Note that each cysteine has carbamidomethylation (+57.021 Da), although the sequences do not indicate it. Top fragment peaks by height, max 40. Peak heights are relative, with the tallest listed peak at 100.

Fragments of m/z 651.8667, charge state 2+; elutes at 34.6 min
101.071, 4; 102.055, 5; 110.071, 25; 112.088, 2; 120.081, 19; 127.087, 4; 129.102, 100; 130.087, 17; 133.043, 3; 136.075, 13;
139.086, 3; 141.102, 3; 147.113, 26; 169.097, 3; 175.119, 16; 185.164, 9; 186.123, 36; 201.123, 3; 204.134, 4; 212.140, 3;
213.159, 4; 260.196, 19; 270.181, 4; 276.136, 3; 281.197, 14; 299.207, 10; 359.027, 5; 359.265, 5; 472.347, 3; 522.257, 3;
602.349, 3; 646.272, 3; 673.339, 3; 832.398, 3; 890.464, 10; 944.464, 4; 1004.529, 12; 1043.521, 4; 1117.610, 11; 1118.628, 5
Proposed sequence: GKLNSTDDIVIK
Reliability: secure
Modifications: none | Chemical formula: C56H99N15O20 | Calculated mass: 1301.7191 Da | Precursor mass error: -0.2 ppm | Intensity explained: 62% | Backbone bonds with an ion: 6 of 11 | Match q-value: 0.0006 | Stretches of unproven order: G1-K2, N4-D8
Fragment assignments: y1 at 147.113, y2 at 260.196, y3 at 359.265, y4 at 472.347, y9 at 1004.529, y10 at 1117.610, b2 at 186.123, b3 at 299.207, b9 at 944.464, b10 at 1043.521, y1-H2O at 129.102, y1-NH3 at 130.087, b2-NH3 at 169.097, b3-H2O at 281.197

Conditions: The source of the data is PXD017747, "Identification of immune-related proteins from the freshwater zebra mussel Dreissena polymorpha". The sample under study is from Dreissena polymorpha. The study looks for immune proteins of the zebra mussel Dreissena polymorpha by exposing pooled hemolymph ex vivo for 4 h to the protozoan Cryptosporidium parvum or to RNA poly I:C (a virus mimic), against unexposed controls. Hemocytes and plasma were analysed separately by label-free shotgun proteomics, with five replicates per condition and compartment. Digested with trypsin. The peptides were measured on Q Exactive HF.